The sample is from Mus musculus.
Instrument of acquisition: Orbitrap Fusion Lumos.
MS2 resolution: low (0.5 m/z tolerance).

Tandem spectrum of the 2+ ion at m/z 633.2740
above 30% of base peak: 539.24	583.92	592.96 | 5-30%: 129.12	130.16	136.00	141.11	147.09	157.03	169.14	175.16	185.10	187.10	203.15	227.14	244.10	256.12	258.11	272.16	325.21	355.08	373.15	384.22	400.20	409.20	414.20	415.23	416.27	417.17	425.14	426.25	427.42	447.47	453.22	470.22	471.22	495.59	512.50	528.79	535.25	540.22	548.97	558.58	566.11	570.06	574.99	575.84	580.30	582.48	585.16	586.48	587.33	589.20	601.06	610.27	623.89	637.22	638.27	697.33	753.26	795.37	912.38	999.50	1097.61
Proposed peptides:
* APSSQSAPS(ph)PEK: confident
PTMs: phosphorylation on S9 | Share of listed intensity explained: 45% | Bond coverage: 6 of 11 | From protein: Dehydrogenase/reductase SDR family member 13 (Dhrs13, Q5SS80) | Location: 333-344 | Taxon: Mus musculus | Observed mass: 1264.533 Da
Fragment ions:
ion	m/z
y1-H2O+	129.12
a2+	141.11
y1+	147.09
b2+	169.14
b3+	256.12
y2-H2O+	258.11
b4-H2O+	325.21
y3-H2O+ or y6++	355.08
y3+	373.15
b5-H2O+	453.22
b5+	471.22
y5-H3PO4+	539.24
y11-H3PO4++ or y10++	548.97
parent-H3PO4++	583.92
y6-H3PO4+	610.27
y5+	637.22
y7-H3PO4+	697.33
b9-H3PO4+ or y7+	795.37
y9-H3PO4+	912.38
y10-H3PO4+	999.50